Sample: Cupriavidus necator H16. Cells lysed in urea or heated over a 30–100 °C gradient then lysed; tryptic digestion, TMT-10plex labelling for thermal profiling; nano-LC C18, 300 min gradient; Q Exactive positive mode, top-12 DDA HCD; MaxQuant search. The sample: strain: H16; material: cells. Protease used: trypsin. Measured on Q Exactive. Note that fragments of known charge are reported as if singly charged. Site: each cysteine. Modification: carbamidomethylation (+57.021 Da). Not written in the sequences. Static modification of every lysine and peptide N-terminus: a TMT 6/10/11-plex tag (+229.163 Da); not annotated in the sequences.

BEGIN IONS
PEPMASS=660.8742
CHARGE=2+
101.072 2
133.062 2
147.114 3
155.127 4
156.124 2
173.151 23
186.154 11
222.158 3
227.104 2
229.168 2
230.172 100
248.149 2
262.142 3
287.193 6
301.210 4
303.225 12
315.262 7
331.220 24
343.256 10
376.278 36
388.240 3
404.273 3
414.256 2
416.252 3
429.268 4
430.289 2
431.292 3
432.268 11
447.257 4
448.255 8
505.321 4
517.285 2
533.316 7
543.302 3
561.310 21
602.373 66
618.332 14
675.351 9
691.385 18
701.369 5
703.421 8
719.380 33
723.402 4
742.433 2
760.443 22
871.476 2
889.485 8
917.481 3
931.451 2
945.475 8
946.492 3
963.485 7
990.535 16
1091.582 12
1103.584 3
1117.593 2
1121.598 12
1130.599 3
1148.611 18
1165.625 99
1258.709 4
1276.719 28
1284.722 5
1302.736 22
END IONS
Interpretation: TTEGTPEK
How sure: 0.99
Mods: only the fixed ones | Molecular formula: C51[13C]8H99N11[15N]2O20 | Theoretical neutral mass: 1319.7338 Da | Precursor error: +0.0 ppm | Share of listed intensity explained: 56% | Backbone bonds with an ion: 7 of 7 | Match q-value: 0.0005 | Neutral mass: 1319.734 Da | Order not fixed by the main ion series: none
Ion assignments: cleaved tag 230.172; a1 303.225; b1 331.220; y1 376.278; a2 404.273; b2-H2O 414.256; b2 432.268; y2 505.321; a3 533.316; b3-H2O 543.302; b3 561.310; y3 602.373; b4 618.332; a5 691.385; b5-H2O 701.369; y4 703.421; b5 719.380; y5-H2O 742.433; y5 760.443; y6-H2O 871.476; y6 889.485; a7 917.481; b7 945.475; y7 990.535